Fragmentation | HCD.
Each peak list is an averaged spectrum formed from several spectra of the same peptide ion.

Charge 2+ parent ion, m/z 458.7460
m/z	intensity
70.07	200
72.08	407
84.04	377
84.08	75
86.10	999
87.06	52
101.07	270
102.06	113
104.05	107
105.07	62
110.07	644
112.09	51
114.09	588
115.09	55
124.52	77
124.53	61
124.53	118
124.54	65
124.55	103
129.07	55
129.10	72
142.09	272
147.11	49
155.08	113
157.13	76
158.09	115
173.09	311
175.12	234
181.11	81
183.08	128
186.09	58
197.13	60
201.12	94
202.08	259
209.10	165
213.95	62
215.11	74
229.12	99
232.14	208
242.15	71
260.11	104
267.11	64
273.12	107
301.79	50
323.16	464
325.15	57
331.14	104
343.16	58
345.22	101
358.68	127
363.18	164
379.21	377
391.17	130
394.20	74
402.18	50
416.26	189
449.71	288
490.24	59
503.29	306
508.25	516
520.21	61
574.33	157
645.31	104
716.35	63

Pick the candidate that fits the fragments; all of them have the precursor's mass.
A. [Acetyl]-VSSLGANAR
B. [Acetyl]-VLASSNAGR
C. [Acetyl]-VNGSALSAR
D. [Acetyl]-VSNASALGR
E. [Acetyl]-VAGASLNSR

D: [Acetyl]-VSNASALGR. Matched b and y ions by option: 3 for A, 3 for B, 2 for C, 9 for D and 2 for E.

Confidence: 0.99
Fragment annotation:
| m/z | ion |
|---|---|
| 72.08 | V immonium |
| 86.10 | L/I immonium |
| 87.06 | N immonium |
| 112.09 | R-NH3 immonium |
| 114.09 | a1 |
| 142.09 | b1 |
| 158.09 | y1-NH3 |
| 175.12 | y1 |
| 201.12 | a2 |
| 215.11 | y2-NH3 |
| 229.12 | b2 |
| 232.14 | y2 |
| 242.15 | int ALG |
| 273.12 | int SNA |
| 325.15 | b3-H2O |
| 343.16 | b3 |
| 345.22 | y3 |
| 416.26 | y4 |
| 503.29 | y5 |
| 574.33 | y6 |